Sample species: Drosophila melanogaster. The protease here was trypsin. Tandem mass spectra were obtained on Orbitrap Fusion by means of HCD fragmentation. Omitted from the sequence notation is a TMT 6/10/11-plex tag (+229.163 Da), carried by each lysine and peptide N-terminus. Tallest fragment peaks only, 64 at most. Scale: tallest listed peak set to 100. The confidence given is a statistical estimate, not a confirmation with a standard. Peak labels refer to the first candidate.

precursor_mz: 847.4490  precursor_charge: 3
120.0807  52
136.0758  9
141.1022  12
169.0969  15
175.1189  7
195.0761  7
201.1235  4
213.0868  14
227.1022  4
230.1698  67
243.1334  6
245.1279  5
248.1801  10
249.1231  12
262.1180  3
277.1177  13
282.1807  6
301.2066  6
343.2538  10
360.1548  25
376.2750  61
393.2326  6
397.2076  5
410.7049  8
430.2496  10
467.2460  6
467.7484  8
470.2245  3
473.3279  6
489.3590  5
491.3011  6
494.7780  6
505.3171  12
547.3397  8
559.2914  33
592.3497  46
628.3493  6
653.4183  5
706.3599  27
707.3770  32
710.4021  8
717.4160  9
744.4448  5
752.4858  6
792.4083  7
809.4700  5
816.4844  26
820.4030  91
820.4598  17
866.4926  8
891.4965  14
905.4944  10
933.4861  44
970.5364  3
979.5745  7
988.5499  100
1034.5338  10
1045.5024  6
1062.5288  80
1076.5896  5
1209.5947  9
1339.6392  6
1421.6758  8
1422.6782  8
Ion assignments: 120.08 F immonium | 141.10 int. PA-CO | 169.10 int. PA | 230.17 whole tag | 243.13 int. LE | 249.12 int. EF-CO | 262.12 int. FN | 277.12 int. EF | 282.18 int. LPA | 301.21 b1 | 376.28 y1 | 397.21 int. PALD | 430.25 b2 | 494.78 y7 2+ | 505.32 y2 | 559.29 b3 | 592.35 y3 | 706.36 b4 | 707.38 y4 | 792.41 a5 | 820.40 b5 | 820.46 y5 | 891.50 y6 | 905.49 a6 | 933.49 b6 | 970.54 y7-H2O | 988.55 y7 | 1034.53 a7 | 1045.50 b7-NH3 | 1062.53 b7 | 1209.59 b8 | 1421.68 b10-H2O | 1422.68 b10-H2O isotope
Ranking:
- AEEFNLEFETLPALDSEK	good
PTMs: only the fixed ones; Elemental formula: C109[13C]8H180N22[15N]2O38; Calculated monoisotopic mass: 2539.3099 Da; Precursor mass error: +6.0 ppm; Explained intensity: 77%; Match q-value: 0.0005; Measured neutral mass: 2539.325 Da